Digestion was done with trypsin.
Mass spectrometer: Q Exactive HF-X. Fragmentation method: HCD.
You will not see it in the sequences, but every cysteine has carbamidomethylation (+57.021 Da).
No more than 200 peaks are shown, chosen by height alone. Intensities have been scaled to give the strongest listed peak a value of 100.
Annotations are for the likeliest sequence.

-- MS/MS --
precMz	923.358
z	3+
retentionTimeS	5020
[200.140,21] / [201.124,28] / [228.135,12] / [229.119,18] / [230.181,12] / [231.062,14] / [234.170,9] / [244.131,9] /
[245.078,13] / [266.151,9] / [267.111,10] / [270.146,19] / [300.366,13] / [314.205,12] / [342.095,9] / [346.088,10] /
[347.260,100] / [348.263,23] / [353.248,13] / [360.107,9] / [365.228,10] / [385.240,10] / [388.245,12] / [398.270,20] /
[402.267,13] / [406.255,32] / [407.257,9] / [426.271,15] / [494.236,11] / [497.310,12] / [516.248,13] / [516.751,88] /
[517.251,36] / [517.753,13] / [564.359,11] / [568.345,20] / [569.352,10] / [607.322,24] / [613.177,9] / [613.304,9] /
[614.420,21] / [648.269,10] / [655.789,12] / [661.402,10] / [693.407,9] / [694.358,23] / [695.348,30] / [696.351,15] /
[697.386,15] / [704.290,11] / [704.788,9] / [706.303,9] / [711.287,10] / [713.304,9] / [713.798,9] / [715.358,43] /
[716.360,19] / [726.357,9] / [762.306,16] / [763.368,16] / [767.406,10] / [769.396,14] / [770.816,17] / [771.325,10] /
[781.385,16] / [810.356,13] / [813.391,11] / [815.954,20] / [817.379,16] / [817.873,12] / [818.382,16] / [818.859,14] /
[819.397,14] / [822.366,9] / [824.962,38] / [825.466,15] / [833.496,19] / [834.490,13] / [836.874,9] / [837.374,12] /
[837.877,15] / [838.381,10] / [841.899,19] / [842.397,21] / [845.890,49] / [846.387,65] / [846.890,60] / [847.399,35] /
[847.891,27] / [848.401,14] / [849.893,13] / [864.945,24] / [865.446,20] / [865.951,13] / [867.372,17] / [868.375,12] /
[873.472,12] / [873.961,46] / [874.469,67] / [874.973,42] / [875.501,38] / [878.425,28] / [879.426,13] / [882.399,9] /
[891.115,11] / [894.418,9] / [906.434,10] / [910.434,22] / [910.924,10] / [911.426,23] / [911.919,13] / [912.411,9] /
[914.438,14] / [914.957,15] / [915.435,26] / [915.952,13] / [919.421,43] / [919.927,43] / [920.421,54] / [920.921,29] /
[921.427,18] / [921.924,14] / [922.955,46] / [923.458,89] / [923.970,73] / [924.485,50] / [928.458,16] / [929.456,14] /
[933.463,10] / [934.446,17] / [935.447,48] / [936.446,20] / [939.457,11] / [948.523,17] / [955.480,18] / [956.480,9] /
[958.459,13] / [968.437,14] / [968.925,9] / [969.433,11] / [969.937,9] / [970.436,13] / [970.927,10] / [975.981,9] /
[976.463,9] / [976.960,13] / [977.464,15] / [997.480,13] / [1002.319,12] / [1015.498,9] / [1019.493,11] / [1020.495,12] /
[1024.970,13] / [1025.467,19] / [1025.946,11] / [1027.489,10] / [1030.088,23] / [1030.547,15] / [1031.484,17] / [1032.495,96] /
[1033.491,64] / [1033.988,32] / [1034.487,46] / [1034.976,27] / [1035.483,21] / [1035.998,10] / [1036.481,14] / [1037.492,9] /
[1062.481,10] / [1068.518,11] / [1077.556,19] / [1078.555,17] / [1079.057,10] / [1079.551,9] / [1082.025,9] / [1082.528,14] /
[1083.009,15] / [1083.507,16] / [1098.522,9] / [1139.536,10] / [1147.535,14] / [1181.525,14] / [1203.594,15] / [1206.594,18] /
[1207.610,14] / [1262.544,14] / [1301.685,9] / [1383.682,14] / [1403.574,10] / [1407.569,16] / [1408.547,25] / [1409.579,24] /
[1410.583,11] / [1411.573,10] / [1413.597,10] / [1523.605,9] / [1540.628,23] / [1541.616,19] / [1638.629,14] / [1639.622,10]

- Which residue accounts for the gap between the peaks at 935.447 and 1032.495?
  The peaks are 97.048 apart, matching proline (P) with residue mass 97.053.

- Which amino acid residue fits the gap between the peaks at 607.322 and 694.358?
  The gap comes to 87.036. The residue that fits is serine (S), residue mass 87.032.

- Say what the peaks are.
  - y2, 314.205
- y3, 385.240
- y6, 715.358
- y7, 878.425
- y8, 935.447
- y9, 1032.495
- y9++, 516.751
- y10, 1147.535
- y11, 1262.544
- b2, 228.135
- b4, 494.236
- b5, 607.322
- b6, 694.358
- b7, 781.385
- b8, 928.458
- b7-H2O, 763.368
- b8-H2O, 910.434
- b8-NH3, 911.426
- b9-H3PO4, 997.480
- b12-H3PO4, 1408.547
- b13-H3PO4++, 762.306
- b14-H3PO4, 1638.629
- a2, 200.140
- int(DED-H2O), 342.095
- int(DED), 360.107
- int(PGYSQD), 648.269
- y9++ M+1, 517.251
- y9++ M+2, 517.753
- y6 M+1, 716.360
- y7 M+1, 879.426
- b8 M+1, 929.456
- y8 M+1, 936.446
- y9 M+1, 1033.491
- y9 M+2, 1034.487
- y9 M+3, 1035.483
- b14-H3PO4 M+1, 1639.622

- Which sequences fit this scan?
  NLEHLSSFS(ph)S(ph)DEDDPGYSQDAYK(+4) 95%